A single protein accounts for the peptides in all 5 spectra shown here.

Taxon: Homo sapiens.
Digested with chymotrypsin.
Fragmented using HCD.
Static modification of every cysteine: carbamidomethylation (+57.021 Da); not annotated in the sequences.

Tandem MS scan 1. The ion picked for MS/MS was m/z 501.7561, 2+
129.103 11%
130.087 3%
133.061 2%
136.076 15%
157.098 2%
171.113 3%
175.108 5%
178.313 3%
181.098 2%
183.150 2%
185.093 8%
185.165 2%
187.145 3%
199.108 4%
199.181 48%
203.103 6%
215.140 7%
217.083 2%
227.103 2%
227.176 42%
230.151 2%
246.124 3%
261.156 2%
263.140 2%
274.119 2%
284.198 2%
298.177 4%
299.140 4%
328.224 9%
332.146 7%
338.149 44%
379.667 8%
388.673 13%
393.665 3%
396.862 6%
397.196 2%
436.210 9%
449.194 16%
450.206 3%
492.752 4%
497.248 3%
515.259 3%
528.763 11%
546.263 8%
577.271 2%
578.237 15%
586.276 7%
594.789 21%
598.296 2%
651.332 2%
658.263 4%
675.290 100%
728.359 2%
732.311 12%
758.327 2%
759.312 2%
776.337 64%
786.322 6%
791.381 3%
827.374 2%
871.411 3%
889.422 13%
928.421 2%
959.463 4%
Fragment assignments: {"449.194": "y3 +NRC", "578.237": "y4 +E", "675.290": "y5 +P", "338.149": "y5^2", "776.337": "y6 +T", "388.673": "y6^2", "889.422": "y7 +L", "227.176": "b2 +IL", "328.224": "b3 +T", "658.263": "y5-17", "758.327": "y6-18", "759.312": "y6-17", "379.667": "y6-18^2", "871.411": "y7-18", "436.210": "y7-18^2", "651.332": "b6-17", "199.181": "a2", "492.752": "p-18^2", "171.113": "int(TP-28)", "181.098": "int(TP-18)", "187.145": "int(LT-28)", "199.108": "int(TP)", "215.140": "int(LT)", "227.103": "int(PE)", "497.248": "int(PENR)"}
Match: ILTPENRC [firm, 99%]

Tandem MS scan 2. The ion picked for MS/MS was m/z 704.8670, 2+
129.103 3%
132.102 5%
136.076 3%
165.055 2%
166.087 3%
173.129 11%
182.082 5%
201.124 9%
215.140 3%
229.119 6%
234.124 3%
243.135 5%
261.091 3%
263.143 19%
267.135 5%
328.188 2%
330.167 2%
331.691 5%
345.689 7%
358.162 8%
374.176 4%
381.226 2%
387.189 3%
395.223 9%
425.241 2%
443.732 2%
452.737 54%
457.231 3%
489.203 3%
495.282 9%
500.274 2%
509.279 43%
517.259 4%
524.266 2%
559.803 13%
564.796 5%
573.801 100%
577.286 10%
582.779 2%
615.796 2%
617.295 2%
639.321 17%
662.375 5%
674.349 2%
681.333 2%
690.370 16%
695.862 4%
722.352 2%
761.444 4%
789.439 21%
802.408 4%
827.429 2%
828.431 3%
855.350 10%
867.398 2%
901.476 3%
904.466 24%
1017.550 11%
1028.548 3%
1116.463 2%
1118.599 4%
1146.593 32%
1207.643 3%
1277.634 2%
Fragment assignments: {"132.102": "y1 +L", "263.143": "y2 +M", "577.286": "b5", "690.370": "b6 +I", "345.689": "b6^2", "789.439": "b7 +V", "395.223": "b7^2", "904.466": "b8 +D", "452.737": "b8^2", "1017.550": "b9 +L", "509.279": "b9^2", "1146.593": "b10 +E", "573.801": "b10^2", "1277.634": "b11 +M", "639.321": "b11^2", "374.176": "y3-18", "443.732": "b8-18^2", "500.274": "b9-18^2", "564.796": "b10-18^2", "662.375": "a6", "761.444": "a7", "1118.599": "a10", "695.862": "p-18^2", "201.124": "int(DL-28)", "215.140": "int(LE-28)", "229.119": "int(DL)", "243.135": "int(LE)", "261.091": "int(EM)", "328.188": "int(IVD)", "358.162": "int(DLE)", "457.231": "int(VDLE)", "489.203": "int(DLEM)"}
Match: GPREHIVDLEML [firm, 99%]

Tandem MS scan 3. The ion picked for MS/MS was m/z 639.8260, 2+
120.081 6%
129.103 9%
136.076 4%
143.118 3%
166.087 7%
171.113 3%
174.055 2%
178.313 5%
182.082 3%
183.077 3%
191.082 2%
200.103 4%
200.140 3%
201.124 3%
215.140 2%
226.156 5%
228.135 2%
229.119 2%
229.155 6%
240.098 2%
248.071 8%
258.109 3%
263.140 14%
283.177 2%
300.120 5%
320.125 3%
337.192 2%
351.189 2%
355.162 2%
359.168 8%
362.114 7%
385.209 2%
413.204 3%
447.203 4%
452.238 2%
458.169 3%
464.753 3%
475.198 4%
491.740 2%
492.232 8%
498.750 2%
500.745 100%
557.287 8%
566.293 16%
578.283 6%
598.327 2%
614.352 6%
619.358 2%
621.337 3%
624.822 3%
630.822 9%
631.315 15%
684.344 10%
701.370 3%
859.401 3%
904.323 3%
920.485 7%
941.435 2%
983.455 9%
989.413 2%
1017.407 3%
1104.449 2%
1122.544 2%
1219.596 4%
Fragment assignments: {"166.087": "y1 +F", "578.283": "y5", "920.485": "y8 +RSV", "1122.544": "y10 +SD", "359.168": "b3 +RSD", "701.370": "b6 +RSV", "351.189": "b6^2", "500.745": "b9^2 +PSD", "557.287": "b10^2 +I", "452.238": "y8-17^2", "684.344": "b6-17", "983.455": "b9-17", "491.740": "b9-18^2", "492.232": "b9-17^2", "630.822": "p-18^2", "631.315": "p-17^2", "201.124": "int(DI-28)", "229.119": "int(DI)", "300.120": "int(PSD)", "413.204": "int(PSDI)", "120.081": "Imm-F"}
Match: RSDRSVPSDIF [firm, 99%]

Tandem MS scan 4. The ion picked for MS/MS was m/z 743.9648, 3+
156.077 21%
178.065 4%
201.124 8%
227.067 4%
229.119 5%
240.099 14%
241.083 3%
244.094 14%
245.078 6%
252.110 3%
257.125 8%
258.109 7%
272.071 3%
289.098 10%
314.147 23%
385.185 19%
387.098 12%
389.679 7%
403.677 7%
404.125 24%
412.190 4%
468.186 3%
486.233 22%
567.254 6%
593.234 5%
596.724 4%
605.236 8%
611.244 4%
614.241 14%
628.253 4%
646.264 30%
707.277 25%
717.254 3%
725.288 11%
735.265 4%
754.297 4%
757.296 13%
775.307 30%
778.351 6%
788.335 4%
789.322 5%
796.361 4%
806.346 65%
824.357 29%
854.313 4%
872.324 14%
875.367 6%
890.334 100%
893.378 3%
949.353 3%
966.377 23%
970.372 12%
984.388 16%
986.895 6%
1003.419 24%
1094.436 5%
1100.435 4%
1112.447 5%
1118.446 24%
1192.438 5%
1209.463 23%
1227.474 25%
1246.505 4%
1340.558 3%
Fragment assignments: {"156.077": "y1 +H", "257.125": "y2 +T", "314.147": "y3 +G", "385.185": "y4 +A", "486.233": "y5 +T", "646.264": "y6 +C", "775.307": "y7 +E", "890.334": "y8 +D", "1003.419": "y9 +I", "1118.446": "y10 +D", "1246.505": "y11 +Q", "986.895": "y17^2", "258.109": "b2 +EQ", "611.244": "b5 +SEH", "725.288": "b6 +N", "824.357": "b7 +V", "984.388": "b8 +C", "1112.447": "b9 +Q", "1227.474": "b10 +D", "614.241": "b10^2", "1340.558": "b11 +I", "628.253": "y6-18", "757.296": "y7-18", "872.324": "y8-18", "1100.435": "y10-18", "240.099": "b2-18", "241.083": "b2-17", "593.234": "b5-18", "707.277": "b6-18", "806.346": "b7-18", "403.677": "b7-18^2", "966.377": "b8-18", "1094.436": "b9-18", "1209.463": "b10-18", "605.236": "b10-18^2", "796.361": "a7", "201.124": "int(DI-28)", "227.067": "int(DE-18)", "229.119": "int(DI)", "244.094": "int(QD)", "245.078": "int(DE)", "252.110": "int(HN)", "289.098": "int(CQ)", "404.125": "int(CQD)", "468.186": "int(SEHN)"}
Match: EQSEHNVCQDIDECTAGTH [firm, 99%]

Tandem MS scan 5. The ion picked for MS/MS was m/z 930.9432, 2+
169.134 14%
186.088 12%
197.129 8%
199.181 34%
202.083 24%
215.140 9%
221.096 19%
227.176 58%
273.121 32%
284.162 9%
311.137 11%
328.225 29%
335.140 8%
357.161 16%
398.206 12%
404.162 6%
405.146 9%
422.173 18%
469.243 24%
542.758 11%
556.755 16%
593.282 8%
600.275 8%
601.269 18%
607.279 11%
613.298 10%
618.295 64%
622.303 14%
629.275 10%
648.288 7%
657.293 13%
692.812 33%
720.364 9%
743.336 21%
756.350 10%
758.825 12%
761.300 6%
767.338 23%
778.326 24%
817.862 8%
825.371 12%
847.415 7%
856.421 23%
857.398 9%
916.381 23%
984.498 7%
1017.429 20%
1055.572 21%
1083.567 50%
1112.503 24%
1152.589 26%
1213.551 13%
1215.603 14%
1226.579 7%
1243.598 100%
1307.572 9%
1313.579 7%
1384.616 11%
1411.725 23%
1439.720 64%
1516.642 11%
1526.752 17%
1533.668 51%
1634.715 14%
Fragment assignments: {"221.096": "y2 +AM", "335.140": "y3 +N", "422.173": "y4 +S", "618.295": "y6 +PV", "778.326": "y7 +C", "1307.572": "y11", "1533.668": "y13 +PE", "767.338": "y13^2", "1634.715": "y14 +T", "817.862": "y14^2", "227.176": "b2 +IL", "328.225": "b3 +T", "984.498": "b8", "1083.567": "b9 +V", "1243.598": "b10 +C", "622.303": "b10^2", "1439.720": "b12 +PV", "720.364": "b12^2", "1526.752": "b13 +S", "856.421": "b15^2 +NA", "404.162": "y4-18", "405.146": "y4-17", "601.269": "y6-17", "761.300": "y7-17", "1516.642": "y13-17", "758.825": "y13-17^2", "1226.579": "b10-17", "613.298": "b10-18^2", "847.415": "b15-18^2", "199.181": "a2", "1055.572": "a9", "1215.603": "a10", "1411.725": "a12", "169.134": "int(PV-28)", "186.088": "int(NA)", "197.129": "int(PV)", "202.083": "int(SN)", "215.140": "int(LT)", "273.121": "int(SNA)", "284.162": "int(PVS)", "357.161": "int(VCP)", "398.206": "int(PVSN)", "469.243": "int(PVSNA)", "756.350": "int(PENRCV)"}
Match: ILTPENRCVCPVSNAM [firm, 99%]

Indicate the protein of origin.
EGF-containing fibulin-like extracellular matrix protein 1 (EFEMP1, Q12805).

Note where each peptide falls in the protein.
EQSEHNVCQDIDECTAGTH (164-182), ILTPENRC (370-377), ILTPENRCVCPVSNAM (370-385), RSDRSVPSDIF (401-411), GPREHIVDLEML (457-468).

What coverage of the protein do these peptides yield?
Coverage by residue: 58 of 493 (12%).